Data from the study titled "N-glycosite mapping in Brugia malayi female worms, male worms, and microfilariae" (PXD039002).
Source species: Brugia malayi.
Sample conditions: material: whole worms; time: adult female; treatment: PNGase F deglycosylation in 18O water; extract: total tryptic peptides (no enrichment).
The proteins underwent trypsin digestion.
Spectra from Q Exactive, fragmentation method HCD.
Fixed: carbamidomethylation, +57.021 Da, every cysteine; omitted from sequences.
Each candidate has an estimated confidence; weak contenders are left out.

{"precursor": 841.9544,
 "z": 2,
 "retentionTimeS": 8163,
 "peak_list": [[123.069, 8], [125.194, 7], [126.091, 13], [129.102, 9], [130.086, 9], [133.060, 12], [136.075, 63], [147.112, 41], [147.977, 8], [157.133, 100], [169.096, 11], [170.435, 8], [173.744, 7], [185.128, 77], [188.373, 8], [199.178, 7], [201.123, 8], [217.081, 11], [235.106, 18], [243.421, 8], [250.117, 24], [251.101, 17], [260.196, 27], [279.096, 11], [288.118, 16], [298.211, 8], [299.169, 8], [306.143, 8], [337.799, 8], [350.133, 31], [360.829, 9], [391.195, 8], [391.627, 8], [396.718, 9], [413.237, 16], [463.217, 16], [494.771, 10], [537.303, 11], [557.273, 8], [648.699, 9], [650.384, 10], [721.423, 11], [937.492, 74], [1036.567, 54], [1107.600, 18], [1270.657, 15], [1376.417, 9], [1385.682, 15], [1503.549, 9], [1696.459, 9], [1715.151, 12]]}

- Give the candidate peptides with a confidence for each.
  ALLDYAVSEALNYLK, 0.99

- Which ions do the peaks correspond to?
  * 129.102 = y1-H2O
* 130.086 = y1-NH3
* 136.075 = imm. Y
* 147.112 = y1
* 157.133 = a2
* 185.128 = b2
* 217.081 = int. SE
* 235.106 = int. YA
* 251.101 = int. DY-CO
* 260.196 = y2
* 279.096 = int. DY
* 288.118 = int. SEA
* 298.211 = b3
* 299.169 = int. ALN
* 350.133 = int. DYA
* 391.195 = int. LNY
* 413.237 = b4
* 463.217 = int. LDYA
* 537.303 = y4
* 650.384 = y5
* 721.423 = y6
* 937.492 = y8
* 1036.567 = y9
* 1107.600 = y10
* 1270.657 = y11
* 1385.682 = y12

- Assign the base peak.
  The signal at m/z 157.133 corresponds to a2, namely the first 2 residues (AL), charge 1+, minus CO.

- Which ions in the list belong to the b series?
  b2, b3 and b4.